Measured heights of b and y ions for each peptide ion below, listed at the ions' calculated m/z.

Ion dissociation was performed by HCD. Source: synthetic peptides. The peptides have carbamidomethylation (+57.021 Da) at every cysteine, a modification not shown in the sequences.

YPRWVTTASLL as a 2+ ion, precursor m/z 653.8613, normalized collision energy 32
132.102	14	y1
245.186	32	y2
332.218	2	y3
402.214	3	b6²⁺
417.224	6	b3
452.737	5	b7²⁺
488.256	5	b8²⁺
531.772	9	b9²⁺
603.304	6	b4
702.372	22	b5
803.420	23	b6
904.468	16	b7
975.505	39	b8
1062.537	100	b9
1143.652	2	y10
1175.621	19	b10

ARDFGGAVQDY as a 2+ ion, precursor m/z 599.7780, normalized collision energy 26
182.081	32	y1
297.108	50	y2
338.164	7	b7²⁺
387.698	12	b8²⁺
425.167	21	y3
451.728	5	b9²⁺
490.241	4	b4
509.241	15	b10²⁺
524.235	3	y4
547.262	5	b5
604.284	8	b6
675.321	67	b7
774.389	100	b8
902.448	69	b9
1017.475	30	b10

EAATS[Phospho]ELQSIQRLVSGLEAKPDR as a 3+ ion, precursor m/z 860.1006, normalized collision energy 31
175.119	28	y1
201.087	28	b2
272.124	13	b3
358.190	4	y6²⁺
387.199	21	y3
443.243	9	y8²⁺
486.759	18	y9²⁺
515.294	11	y4
586.331	24	y5
670.886	19	y12²⁺
697.819	11	b12²⁺
715.373	23	y6
734.915	28	y13²⁺
791.457	17	y14²⁺
828.457	6	y7
834.973	93	y15²⁺
885.479	31	y8
899.003	89	y16²⁺
955.545	58	y17²⁺
972.511	100	y9
1020.066	25	y18²⁺
1071.579	21	y10
1103.565	19	y19²⁺
1145.078	5	b21²⁺
1154.089	7	y20²⁺
1184.663	7	y11
1189.607	11	y21²⁺

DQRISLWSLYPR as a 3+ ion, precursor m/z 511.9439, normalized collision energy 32
175.119	12	y1
244.093	2	b2
272.172	26	y2
300.659	4	b5²⁺
357.201	1	b6²⁺
400.194	8	b3
411.219	1	y6²⁺
435.235	43	y3
450.240	4	b7²⁺
493.756	4	b8²⁺
513.278	6	b4
548.319	37	y4
600.310	24	b5
635.351	100	y5
645.870	12	y10²⁺
713.394	53	b6
821.430	33	y6
899.473	7	b7
934.515	1	y7
986.505	5	b8

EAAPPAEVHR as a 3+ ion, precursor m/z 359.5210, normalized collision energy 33
156.593	3	y2²⁺
175.119	93	y1
201.087	10	b2
206.127	4	y3²⁺
272.124	2	b3
306.167	5	y5²⁺
312.178	19	y2
354.693	68	y6²⁺
403.219	34	y7²⁺
411.246	27	y3
540.289	43	y4
611.326	84	y5
708.379	100	y6

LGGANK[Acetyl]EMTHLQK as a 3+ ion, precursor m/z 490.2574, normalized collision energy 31
147.113	23	y1
171.113	22	b2
228.134	6	b3
275.171	16	y2
299.171	3	b4
388.255	20	y3
525.314	19	y4
528.779	18	y8²⁺
585.800	29	y9²⁺
621.319	18	y10²⁺
626.362	24	y5
649.830	29	y11²⁺
678.340	100	y12²⁺
757.403	32	y6
886.445	52	y7
1056.551	16	y8
1081.510	11	b10
1170.594	4	y9

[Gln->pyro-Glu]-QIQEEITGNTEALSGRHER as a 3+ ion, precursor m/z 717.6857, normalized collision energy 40
175.119	75	y1
225.123	39	b2
304.162	12	y2
327.675	3	y5²⁺
353.182	100	b3
371.191	6	y6²⁺
427.733	5	y7²⁺
441.220	27	y3
463.252	31	y8²⁺
482.225	28	b4
527.773	8	y9²⁺
578.297	11	y10²⁺
597.322	1	y4
611.267	4	b5
635.318	10	y11²⁺
654.343	6	y5
663.829	54	y12²⁺
714.353	89	y13²⁺
724.351	32	b6
741.375	7	y6
770.895	49	y14²⁺
835.416	25	y15²⁺
854.459	3	y7
882.420	4	b8
899.938	18	y16²⁺
925.496	6	y8
1054.539	3	y9
1155.587	2	y10
1326.651	2	y12
1410.675	5	b13

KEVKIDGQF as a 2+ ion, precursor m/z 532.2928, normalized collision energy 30
166.086	100	y1
258.145	8	b2
294.145	8	y2
351.166	7	y3
357.213	36	b3
385.724	7	b7²⁺
449.753	17	b8²⁺
485.308	14	b4
579.277	8	y5
598.392	8	b5
707.372	17	y6
713.419	25	b6
806.441	32	y7
898.499	26	b8
935.483	40	y8

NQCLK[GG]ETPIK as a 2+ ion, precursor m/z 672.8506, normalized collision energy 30
147.113	31	y1
243.109	51	b2
260.197	6	y2
357.250	50	y3
403.139	25	b3
458.297	34	y4
516.224	6	b4
551.800	18	y8²⁺
587.340	33	y5
615.829	39	y9²⁺
758.361	7	b5
829.478	45	y6
942.562	47	y7
988.452	14	b7
1102.593	100	y8

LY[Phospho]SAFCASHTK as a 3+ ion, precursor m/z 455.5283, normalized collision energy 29
147.113	37	y1
248.160	21	y2
352.163	9	y6²⁺
357.121	32	b2
385.219	18	y3
444.153	48	b3
472.251	41	y4
515.190	100	b4
543.289	79	y5
662.259	9	b5
703.319	62	y6
850.388	9	y7

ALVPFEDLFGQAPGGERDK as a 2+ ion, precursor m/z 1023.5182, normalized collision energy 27
185.128	19	b2
284.197	5	b3
418.241	2	y3
657.361	1	b6
661.326	1	y6
758.379	20	y7
759.863	2	y14²⁺
772.388	1	b7
829.416	9	y8
881.923	100	y16²⁺
885.472	2	b8
931.458	12	y17²⁺
957.475	2	y9
1014.496	16	y10
1032.540	2	b9
1161.565	8	y11
1274.649	5	y12
1288.657	2	b12
1389.676	4	y13
1518.718	2	y14
1665.787	2	y15
1762.839	13	y16

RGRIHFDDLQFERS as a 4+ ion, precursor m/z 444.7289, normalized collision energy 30
262.151	4	y2
269.635	2	y4²⁺
294.828	4	b7³⁺
310.691	3	b5²⁺
333.170	11	b8³⁺
384.225	1	b6²⁺
391.194	9	y3
441.738	10	b7²⁺
499.252	100	b8²⁺
538.262	29	y4
555.794	13	b9²⁺
619.823	4	b10²⁺
666.321	5	y5

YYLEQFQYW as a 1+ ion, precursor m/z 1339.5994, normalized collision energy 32
205.097	20	y1
327.134	100	b2
368.160	24	y2
440.218	39	b3
569.261	26	b4
697.319	15	b5
844.388	13	b6
972.446	3	b7